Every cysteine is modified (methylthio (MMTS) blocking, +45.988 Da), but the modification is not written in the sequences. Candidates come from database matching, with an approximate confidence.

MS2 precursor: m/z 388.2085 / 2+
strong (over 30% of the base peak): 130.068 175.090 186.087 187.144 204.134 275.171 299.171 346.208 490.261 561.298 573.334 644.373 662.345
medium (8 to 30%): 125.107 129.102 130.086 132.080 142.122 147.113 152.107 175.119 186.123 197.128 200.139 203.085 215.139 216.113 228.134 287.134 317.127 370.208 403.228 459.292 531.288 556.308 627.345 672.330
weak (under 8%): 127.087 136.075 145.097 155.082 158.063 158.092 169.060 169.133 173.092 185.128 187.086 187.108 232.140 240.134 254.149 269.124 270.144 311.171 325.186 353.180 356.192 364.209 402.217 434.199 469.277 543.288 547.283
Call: MANIAAGK
Probability: 0.99
PTMs: none | Elemental formula: C32H58N10O10S | Precursor mass error: -4.3 ppm | Residues the ladder does not order: none
Peak annotations: 129.102 y1-H2O, 130.086 y1-NH3, 147.113 y1, 158.092 AN-CO internal, 175.090 a2, 185.128 IA internal, 186.087 AN internal, 186.123 y2-H2O, 187.108 y2-NH3, 200.139 NI-CO internal, 203.085 b2, 204.134 y2, 228.134 NI internal, 275.171 y3, 299.171 ANI internal, 317.127 b3, 346.208 y4, 370.208 ANIA internal, 459.292 y5, 556.308 y6-NH3, 573.334 y6, 627.345 y7-NH3, 644.373 y7

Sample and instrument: This one is from Marchantia polymorpha. Digestion was done with trypsin. The instrument was Orbitrap Exploris 480, and the fragmentation method was HCD.